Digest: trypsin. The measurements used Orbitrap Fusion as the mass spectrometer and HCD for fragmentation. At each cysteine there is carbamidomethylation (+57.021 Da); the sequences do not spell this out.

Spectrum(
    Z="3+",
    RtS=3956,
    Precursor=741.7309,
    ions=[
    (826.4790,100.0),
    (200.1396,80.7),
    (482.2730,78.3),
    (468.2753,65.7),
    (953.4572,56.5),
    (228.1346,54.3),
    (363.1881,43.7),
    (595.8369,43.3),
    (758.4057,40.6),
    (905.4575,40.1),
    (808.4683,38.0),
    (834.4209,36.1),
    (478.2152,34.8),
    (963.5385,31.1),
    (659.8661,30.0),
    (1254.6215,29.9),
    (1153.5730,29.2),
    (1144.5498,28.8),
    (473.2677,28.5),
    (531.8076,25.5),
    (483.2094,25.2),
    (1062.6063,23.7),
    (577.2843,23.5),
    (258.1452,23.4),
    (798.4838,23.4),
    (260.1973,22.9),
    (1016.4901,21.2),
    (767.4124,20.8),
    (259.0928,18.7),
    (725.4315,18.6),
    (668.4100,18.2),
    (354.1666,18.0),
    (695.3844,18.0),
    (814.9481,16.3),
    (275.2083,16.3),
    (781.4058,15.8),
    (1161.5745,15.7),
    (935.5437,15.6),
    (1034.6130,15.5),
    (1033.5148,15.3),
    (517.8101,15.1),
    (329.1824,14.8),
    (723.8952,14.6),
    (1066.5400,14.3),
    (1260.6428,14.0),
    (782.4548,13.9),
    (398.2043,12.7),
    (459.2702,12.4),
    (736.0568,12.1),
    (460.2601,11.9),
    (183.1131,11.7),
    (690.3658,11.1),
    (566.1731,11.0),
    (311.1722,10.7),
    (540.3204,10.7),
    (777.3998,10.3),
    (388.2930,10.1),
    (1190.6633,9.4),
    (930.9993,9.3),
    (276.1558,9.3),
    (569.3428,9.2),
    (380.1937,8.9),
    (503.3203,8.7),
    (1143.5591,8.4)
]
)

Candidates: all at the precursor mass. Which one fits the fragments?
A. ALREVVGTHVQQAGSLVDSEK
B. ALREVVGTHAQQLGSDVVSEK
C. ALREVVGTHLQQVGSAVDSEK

Choice A (ALREVVGTHVQQAGSLVDSEK).

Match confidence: very high, 99%
Annotated peaks: VQ-CO internal (200.1396), VQ internal (228.1346), y2-H2O (258.1452), y2 (276.1558), AGSL internal (329.1824), y3 (363.1881), b9-H2O++ (473.2677), y4 (478.2152), b9++ (482.2730), b10++ (531.8076), b5 (569.3428), y5 (577.2843), b11++ (595.8369), b12++ (659.8661), b6 (668.4100), y6 (690.3658), b13++ (695.3844), b14++ (723.8952), b7 (725.4315), precursor-NH3+++ (736.0568), b15-H2O++ (758.4057), b15++ (767.4124), y7 (777.3998), a8 (798.4838), b8-H2O (808.4683), b16-H2O++ (814.9481), b8 (826.4790), y8 (834.4209), y9 (905.4575), b18++ (930.9993), a9 (935.5437), b9 (963.5385), y10-NH3 (1016.4901), y10 (1033.5148), a10 (1034.6130), b10 (1062.6063), y11-H2O (1143.5591), y11-NH3 (1144.5498), y11 (1161.5745), b11 (1190.6633), y12 (1260.6428)